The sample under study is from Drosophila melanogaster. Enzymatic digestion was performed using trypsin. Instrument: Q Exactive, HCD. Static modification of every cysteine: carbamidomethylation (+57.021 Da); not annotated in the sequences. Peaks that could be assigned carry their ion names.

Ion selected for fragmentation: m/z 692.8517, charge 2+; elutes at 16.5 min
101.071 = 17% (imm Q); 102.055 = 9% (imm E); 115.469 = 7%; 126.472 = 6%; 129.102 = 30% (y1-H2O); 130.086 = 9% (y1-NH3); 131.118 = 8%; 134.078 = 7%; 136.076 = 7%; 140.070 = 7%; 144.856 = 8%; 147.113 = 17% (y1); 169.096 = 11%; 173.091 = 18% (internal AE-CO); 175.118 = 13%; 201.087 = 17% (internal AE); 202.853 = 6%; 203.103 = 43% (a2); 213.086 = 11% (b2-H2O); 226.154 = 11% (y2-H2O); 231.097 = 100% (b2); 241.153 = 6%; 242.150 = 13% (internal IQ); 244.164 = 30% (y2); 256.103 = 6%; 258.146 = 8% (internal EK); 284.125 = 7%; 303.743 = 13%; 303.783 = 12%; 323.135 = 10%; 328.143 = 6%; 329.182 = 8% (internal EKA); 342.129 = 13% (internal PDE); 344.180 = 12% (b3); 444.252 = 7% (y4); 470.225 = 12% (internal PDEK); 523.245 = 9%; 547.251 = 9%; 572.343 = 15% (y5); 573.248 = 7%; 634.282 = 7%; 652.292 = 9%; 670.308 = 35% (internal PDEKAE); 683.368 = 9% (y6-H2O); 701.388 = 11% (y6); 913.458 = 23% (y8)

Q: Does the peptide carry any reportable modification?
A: Modifications to report: none.

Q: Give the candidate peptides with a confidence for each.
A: TEIQPDEKAEPK
Confidence: 99%

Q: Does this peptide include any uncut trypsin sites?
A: Cleavage did not occur after K8; the total is 1.

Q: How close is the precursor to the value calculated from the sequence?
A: Calc. m/z 692.8514, error +0.5 ppm.